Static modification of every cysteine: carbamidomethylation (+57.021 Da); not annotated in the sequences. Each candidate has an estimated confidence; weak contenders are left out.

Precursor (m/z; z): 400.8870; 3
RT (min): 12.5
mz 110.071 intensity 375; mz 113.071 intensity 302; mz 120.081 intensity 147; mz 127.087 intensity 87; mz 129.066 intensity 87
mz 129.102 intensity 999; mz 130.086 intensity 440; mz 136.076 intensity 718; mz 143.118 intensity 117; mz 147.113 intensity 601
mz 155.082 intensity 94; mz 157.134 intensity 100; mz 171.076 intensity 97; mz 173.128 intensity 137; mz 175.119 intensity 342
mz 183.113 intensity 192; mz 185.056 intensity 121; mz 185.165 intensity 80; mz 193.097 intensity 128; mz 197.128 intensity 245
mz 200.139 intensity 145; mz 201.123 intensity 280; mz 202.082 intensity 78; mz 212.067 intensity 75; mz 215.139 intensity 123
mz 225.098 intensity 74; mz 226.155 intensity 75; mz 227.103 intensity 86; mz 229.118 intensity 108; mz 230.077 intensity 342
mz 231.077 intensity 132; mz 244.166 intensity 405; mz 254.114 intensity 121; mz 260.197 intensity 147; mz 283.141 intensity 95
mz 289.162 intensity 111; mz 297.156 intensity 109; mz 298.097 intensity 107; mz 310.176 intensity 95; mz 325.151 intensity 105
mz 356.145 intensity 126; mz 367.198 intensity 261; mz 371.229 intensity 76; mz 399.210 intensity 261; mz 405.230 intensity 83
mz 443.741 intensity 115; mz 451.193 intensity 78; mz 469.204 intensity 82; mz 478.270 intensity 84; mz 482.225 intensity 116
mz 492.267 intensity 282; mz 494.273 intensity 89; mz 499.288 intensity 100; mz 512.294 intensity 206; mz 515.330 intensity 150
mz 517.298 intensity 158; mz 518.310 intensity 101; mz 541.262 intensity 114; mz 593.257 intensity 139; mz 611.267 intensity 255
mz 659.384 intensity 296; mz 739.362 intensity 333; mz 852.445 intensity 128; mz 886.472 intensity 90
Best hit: KTPEEVEQLK (90%)
Elemental formula: C52H89N13O19
Precursor mass error: -0.5 ppm
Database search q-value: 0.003
Peak assignments:
129.102 y1-H2O
130.086 y1-NH3
147.113 y1
260.197 y2
310.176 b3-NH3
371.229 y3-NH3
499.288 y4-H2O
517.298 y4

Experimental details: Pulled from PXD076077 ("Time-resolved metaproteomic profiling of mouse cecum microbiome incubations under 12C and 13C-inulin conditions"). Digestion: trypsin. The mass spectrometer used was Orbitrap Fusion, with HCD as the fragmentation method.